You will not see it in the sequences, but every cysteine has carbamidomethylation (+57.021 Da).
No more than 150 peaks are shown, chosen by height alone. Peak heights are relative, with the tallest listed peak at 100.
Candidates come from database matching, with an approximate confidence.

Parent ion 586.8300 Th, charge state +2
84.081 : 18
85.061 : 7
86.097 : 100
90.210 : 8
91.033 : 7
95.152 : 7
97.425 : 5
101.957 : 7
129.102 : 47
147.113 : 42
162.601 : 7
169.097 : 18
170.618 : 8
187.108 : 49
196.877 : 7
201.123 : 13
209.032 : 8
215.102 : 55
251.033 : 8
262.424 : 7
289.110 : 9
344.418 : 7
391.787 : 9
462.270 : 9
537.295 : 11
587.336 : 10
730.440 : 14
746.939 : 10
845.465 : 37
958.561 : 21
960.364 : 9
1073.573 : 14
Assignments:
84.08,imm K-NH3
86.10,imm L/I
129.10,y1-H2O
147.11,y1
187.11,a2
215.10,b2
537.30,y9^2+
730.44,y6
845.47,y7
958.56,y8
1073.57,y9
Proposed peptide: VDLDNIKVEK [possible]; VDIDNIKVEK [possible]
The sequence fits with Ile and with Leu.
Precursor neutral mass: 1171.645 Da

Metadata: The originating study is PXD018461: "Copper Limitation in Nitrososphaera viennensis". The sample analysed here came from Nitrososphaera viennensis EN76. The sample: strain: EN76; material: cells; treatment: copper limitation (TETA chelator); time: 13 days; extract: TRIzol protein extract. Digestion protease: trypsin. The spectra were recorded on Q Exactive Plus. The software merged each recognised isotope cluster into one peak at charge 1.